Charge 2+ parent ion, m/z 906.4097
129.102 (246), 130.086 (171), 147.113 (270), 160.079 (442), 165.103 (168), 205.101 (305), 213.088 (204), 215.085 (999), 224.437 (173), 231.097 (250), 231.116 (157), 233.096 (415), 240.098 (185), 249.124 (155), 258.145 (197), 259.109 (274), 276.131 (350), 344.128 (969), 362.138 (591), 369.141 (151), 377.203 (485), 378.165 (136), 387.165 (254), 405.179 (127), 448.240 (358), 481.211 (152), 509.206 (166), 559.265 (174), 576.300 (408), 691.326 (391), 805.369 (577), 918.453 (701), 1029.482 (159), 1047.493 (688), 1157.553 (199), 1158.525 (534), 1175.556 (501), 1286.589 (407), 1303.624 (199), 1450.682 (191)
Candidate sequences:
  MTEFQQELNDQATEK - very strong, 99%
Modifications: none | Molecular formula: C75H118N20O30S | Theoretical neutral mass: 1810.8043 Da | Error: +0.3 ppm | Share of listed intensity explained: 83% | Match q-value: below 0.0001 | Precursor neutral mass: 1810.805 Da
Explained peaks:
129.102 246 y1-H2O
130.086 171 y1-NH3
147.113 270 y1
160.079 442 ?
165.103 168 ?
205.101 305 a2
213.088 204 internal-TE-H2O
215.085 999 b2-H2O
224.437 173 ?
231.097 250 internal-TE
231.116 157 ?
233.096 415 b2
240.098 185 ?
249.124 155 ?
258.145 197 y2-H2O
259.109 274 ?
276.131 350 ?
344.128 969 b3-H2O
362.138 591 b3
369.141 151 ?
377.203 485 y3
378.165 136 internal-TEF
387.165 254 internal-EFQ-H2O
405.179 127 internal-EFQ
448.240 358 y4
481.211 152 a4
509.206 166 b4
559.265 174 ?
576.300 408 y5
691.326 391 y6
805.369 577 y7
918.453 701 y8
1029.482 159 y9-H2O
1047.493 688 y9
1157.553 199 y10-H2O
1158.525 534 y10-NH3
1175.556 501 y10
1286.589 407 y11-NH3
1303.624 199 y11
1450.682 191 y12

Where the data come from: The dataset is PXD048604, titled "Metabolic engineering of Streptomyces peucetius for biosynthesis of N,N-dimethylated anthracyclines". The biological material was derived from Streptomyces peucetius subsp. caesius. Proteolysis: trypsin. Instrument = Q Exactive HF; fragmentation = HCD.